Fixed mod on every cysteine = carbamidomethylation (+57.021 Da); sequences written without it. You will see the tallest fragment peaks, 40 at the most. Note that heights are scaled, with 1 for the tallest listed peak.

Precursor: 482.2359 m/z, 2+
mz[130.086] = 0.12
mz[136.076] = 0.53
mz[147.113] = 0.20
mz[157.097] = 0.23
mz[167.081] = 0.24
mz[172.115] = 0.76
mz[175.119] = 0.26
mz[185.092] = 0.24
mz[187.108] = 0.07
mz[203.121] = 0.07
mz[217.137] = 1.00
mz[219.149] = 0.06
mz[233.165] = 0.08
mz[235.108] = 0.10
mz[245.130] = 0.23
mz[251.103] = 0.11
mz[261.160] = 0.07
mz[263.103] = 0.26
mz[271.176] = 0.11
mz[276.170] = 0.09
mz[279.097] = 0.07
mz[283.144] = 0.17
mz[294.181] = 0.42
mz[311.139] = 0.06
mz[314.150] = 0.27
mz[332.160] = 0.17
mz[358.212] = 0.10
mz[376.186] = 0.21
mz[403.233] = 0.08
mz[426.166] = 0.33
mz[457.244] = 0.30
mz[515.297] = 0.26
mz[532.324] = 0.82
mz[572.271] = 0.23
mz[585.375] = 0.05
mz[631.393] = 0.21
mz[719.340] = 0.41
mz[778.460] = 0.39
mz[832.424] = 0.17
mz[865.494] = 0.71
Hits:
  MLFDYFK - 99%
Mods: none
Chemical formula: C48H66N8O11S
Matched intensity: 41%
Protein: glutamate synthase (ferredoxin) (KK1_032080, A0A151RUY7)
Residues: 594-600
Species: Cajanus cajan
Termini: one end was not made by the enzyme
Residues whose order the peaks leave open: none
Fragment ions: 130.086 -> y1-NH3, 136.076 -> immonium Y, 147.113 -> y1, 217.137 -> a2, 245.130 -> b2, 276.170 -> y2-H2O, 294.181 -> y2, 376.186 -> internal LFD, 426.166 -> internal FDY, 457.244 -> y3, 572.271 -> y4, 719.340 -> y5, 832.424 -> y6

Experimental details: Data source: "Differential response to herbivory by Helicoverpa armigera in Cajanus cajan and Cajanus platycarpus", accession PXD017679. Organism of origin: Cajanus cajan. Sample conditions: material: leaf. Protein cleavage by trypsin. Acquired on Q Exactive HF.